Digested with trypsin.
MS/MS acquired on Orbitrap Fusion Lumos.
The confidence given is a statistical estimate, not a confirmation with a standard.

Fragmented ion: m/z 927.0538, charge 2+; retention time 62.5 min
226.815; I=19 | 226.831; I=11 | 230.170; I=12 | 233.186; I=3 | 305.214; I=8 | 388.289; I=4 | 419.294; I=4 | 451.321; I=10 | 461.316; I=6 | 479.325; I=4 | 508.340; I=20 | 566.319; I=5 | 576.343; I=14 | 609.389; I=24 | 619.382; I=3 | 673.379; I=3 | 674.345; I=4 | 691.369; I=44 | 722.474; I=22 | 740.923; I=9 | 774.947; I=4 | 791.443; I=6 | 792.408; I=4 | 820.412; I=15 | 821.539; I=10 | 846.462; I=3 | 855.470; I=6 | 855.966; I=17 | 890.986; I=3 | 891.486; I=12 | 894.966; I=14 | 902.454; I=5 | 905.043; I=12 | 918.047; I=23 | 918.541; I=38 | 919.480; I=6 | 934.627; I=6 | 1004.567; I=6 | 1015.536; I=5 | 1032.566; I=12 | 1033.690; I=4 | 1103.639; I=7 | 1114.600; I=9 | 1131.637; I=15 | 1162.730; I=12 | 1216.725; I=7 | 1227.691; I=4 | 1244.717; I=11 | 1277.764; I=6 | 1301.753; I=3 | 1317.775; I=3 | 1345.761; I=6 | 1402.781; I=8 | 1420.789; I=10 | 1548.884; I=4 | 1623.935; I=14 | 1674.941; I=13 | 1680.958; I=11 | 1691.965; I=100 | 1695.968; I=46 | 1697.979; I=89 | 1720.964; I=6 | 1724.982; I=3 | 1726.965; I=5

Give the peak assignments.
- 451.321: y1 +K[+304.2071]
- 508.340: y2 +G
- 609.389: y3 +T
- 722.474: y4 +L
- 821.539: y5 +V
- 934.627: y6 +I
- 1033.690: y7 +V
- 1162.730: y8 +E
- 1277.764: y9 +D
- 461.316: b1 +[+304.2071]-R
- 576.343: b2 +D
- 691.369: b3 +D
- 820.412: b4 +E
- 919.480: b5 +V
- 1032.566: b6 +I
- 1131.637: b7 +V
- 566.319: b7++
- 1244.717: b8 +L
- 1345.761: b9 +T
- 673.379: b9++
- 1402.781: b10 +G
- 674.345: b3-NH3
- 902.454: b5-NH3
- 1015.536: b6-NH3
- 1114.600: b7-NH3
- 1227.691: b8-NH3
- 891.486: a5
- 1004.567: a6
- 1103.639: a7
- 1216.725: a8
- 1317.775: a9
- 918.047: parent-H2O++
- 918.541: parent-NH3++
- 305.214: cleaved tag

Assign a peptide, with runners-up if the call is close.
[+304.2071]-RDDEVIVLTGK[+304.2071]
Confidence: 0.99
Lower-ranked matches: n/a